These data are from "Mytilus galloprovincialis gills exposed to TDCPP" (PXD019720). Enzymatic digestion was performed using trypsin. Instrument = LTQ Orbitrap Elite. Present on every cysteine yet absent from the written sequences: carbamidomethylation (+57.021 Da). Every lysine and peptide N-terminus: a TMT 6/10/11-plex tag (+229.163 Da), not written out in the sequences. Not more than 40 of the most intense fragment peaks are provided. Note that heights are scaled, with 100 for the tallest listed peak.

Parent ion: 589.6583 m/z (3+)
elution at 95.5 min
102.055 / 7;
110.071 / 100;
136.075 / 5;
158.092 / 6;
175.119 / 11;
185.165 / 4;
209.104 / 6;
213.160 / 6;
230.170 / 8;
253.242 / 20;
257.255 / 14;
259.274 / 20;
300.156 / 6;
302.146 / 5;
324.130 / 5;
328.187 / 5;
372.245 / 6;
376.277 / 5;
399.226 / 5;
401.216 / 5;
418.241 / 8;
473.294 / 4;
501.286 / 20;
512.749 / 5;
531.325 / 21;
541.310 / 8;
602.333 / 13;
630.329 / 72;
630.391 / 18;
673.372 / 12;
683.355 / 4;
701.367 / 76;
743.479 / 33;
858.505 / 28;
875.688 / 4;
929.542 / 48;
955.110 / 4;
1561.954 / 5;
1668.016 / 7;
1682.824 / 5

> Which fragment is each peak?
m/z 175.119: y1
m/z 418.241: y4
m/z 531.325: y5
m/z 630.391: y6
m/z 743.479: y7
m/z 858.505: y8
m/z 929.542: y9
m/z 372.245: b2
m/z 501.286: b3
m/z 630.329: b4
m/z 701.367: b5
m/z 512.749: b8^2
m/z 158.092: y1-NH3
m/z 302.146: y3-NH3
m/z 401.216: y4-NH3
m/z 683.355: b5-H2O
m/z 473.294: a3
m/z 602.333: a4
m/z 673.372: a5
m/z 185.165: int(LV-CO)
m/z 209.104: int(AH)
m/z 213.160: int(LV)
m/z 300.156: int(ADL)
m/z 324.130: int(HAD)
m/z 328.187: int(DLV)
m/z 399.226: int(ADLV)
m/z 102.055: imm E
m/z 110.071: imm H
m/z 230.170: whole tag

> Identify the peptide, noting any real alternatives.
AAEEAHADLVIVGSR
Reliability: secure, 99%

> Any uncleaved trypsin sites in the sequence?
No, none.

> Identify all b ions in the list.
b2, b3, b4, b5 and b8.

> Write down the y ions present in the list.
y1, y4, y5, y6, y7, y8 and y9.